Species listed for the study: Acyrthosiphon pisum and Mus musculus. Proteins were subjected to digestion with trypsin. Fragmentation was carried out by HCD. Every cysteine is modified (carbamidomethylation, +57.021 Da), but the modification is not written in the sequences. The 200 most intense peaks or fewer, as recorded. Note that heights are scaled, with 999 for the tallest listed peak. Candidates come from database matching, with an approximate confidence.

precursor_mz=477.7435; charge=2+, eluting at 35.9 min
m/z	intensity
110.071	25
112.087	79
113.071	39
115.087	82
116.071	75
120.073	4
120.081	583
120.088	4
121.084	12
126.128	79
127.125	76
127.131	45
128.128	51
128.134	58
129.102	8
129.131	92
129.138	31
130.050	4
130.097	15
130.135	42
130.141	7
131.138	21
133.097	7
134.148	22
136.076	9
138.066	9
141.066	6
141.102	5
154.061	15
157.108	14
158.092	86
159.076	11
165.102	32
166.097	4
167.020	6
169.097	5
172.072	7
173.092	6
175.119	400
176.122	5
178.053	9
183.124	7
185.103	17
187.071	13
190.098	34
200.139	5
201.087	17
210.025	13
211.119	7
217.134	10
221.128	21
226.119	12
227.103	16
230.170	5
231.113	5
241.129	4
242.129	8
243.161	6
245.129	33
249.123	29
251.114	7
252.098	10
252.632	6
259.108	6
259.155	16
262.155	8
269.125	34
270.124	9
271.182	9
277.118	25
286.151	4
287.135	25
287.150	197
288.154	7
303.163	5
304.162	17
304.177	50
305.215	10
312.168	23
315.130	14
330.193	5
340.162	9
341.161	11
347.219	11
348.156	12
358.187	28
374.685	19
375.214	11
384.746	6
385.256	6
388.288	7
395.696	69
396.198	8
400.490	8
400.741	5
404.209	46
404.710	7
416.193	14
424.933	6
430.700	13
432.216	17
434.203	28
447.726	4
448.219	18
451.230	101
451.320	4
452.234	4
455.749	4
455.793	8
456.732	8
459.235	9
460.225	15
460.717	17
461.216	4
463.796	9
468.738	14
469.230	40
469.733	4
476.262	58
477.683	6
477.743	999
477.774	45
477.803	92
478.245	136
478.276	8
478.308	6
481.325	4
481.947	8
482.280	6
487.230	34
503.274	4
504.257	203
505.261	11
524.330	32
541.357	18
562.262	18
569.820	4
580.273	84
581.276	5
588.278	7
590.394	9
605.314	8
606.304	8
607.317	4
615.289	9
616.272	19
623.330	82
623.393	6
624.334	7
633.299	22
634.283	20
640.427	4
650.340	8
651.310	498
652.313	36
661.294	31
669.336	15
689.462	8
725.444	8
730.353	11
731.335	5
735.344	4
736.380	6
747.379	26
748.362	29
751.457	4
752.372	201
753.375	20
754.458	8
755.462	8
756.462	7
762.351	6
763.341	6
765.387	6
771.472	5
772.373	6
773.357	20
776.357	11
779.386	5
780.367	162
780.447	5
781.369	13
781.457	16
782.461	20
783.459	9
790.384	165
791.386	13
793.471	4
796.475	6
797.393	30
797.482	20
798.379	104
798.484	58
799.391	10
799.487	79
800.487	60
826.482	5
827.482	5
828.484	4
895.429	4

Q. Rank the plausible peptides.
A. FRAEFER, probability 99%

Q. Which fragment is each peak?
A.
112.087,Imm-R-NH3
120.081,Imm-F
121.084,Imm-F isotope
157.108,y1-H2O
158.092,y1-NH3
173.092,int. AE-CO
175.119,y1
176.122,y1 isotope
201.087,int. AE
249.123,int. EF-CO
252.632,b4^2+
259.108,int. EF-H2O
277.118,int. EF
286.151,y2-H2O
287.135,y2-NH3
287.150,b2-NH3
288.154,b2-NH3 isotope
304.162,y2
304.177,b2
347.219,a3
348.156,int. AEF
358.187,b3-NH3
375.214,b3
395.696,y6-NH3^2+
396.198,y6-NH3^2+ isotope
404.209,y6^2+
404.710,y6^2+ isotope
434.203,y3-NH3
451.230,y3
452.234,y3 isotope
468.738,precursor-H2O^2+
469.230,precursor-NH3^2+
469.733,precursor-NH3^2+ isotope
476.262,a4
477.743,precursor^2+
478.245,precursor^2+ isotope
487.230,b4-NH3
504.257,b4
505.261,b4 isotope
562.262,y4-H2O
580.273,y4
581.276,y4 isotope
633.299,y5-H2O
634.283,y5-NH3
651.310,y5
652.313,y5 isotope
752.372,a6
753.375,a6 isotope
762.351,b6-H2O
763.341,b6-NH3
780.367,b6
781.369,b6 isotope
790.384,y6-NH3
791.386,y6-NH3 isotope

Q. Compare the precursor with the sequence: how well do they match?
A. The calculated m/z equals 477.7432; accordingly, the error equals +0.6 ppm.